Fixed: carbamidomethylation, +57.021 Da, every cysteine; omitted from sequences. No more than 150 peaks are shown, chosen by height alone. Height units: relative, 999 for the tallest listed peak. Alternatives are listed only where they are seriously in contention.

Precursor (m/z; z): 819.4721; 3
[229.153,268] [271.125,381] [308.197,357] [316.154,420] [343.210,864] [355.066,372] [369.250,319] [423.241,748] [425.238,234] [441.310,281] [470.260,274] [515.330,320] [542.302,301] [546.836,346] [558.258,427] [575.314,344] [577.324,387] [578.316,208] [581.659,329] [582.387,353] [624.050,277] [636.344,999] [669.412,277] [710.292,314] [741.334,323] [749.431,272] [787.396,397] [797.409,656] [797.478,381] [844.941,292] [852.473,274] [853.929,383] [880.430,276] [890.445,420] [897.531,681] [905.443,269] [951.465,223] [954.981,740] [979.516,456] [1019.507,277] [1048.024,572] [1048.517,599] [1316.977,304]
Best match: ELLLLDVTPLSLGIETLGGVFTR [0.90]
Modifications: none
Calculated mass: 2455.3938 Da
Mass error: +0.3 ppm
Explained intensity: 22%
Cleavages seen: 7 of 22
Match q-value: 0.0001
Order not fixed by the main ion series: E1-L5, D6-T8, P9-L12, G13-I14, E15-T16, G18-V20, F21-R23
Labelled peaks:
y3: 423.241
y6: 636.344
y7: 749.431
y9: 979.516
y11++: 575.314
b5: 582.387
b8: 897.531

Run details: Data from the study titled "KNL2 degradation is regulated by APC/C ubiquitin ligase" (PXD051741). Species sampled: Arabidopsis thaliana. The digestion used trypsin. Instrument of acquisition: maXis.